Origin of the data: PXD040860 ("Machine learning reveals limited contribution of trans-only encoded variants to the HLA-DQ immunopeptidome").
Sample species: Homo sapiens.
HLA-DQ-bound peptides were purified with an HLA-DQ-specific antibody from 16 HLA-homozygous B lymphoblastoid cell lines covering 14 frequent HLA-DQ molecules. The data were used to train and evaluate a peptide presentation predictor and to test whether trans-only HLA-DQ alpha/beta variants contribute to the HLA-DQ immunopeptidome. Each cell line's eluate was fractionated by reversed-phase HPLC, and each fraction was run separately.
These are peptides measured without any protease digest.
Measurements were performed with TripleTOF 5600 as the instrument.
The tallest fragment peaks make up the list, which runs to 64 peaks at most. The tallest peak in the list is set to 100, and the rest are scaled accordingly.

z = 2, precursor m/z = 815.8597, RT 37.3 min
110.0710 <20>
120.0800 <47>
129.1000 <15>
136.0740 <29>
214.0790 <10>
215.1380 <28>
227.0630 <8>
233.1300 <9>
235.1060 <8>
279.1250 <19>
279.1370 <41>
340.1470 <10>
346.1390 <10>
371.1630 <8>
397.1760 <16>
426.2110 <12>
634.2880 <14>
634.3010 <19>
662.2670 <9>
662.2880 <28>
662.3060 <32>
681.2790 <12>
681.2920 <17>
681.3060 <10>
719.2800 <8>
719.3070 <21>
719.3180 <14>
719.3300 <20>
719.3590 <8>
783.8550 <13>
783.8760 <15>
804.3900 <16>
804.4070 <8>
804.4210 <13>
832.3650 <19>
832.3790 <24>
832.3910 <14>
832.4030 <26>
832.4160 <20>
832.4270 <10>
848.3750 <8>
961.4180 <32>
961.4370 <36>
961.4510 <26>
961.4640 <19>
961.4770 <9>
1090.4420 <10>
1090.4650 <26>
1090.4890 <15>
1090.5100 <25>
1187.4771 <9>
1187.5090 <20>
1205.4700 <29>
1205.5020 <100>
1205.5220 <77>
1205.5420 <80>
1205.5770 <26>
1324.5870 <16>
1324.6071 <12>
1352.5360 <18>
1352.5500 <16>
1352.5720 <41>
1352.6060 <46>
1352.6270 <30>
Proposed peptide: [Gln->pyro-Glu]-QDLGQHGLEEDFM[Oxidation]L, 0.99
Formula: C70H103N17O26S; Theoretical neutral mass: 1629.6981 Da; Bond coverage: 10 of 13; Taxon: Homo sapiens
Ion assignments: y2+ (279.14) | y3+ (426.21) | b2+ (227.06) | b3+ (340.15) | b4+ (397.18) | b6+ (662.29) | b7+ (719.31) | b8+ (832.39) | b9+ (961.44) | b10+ (1090.49) | b11+ (1205.50) | b12+ (1352.57) | y2-CH4SO+ (215.14) | b11-H2O+ (1187.51) | a6+ (634.29) | a8+ (804.39) | a12+ (1324.59) | precursor-CH4SO++ (783.86) | Imm-H (110.07) | Imm-F (120.08)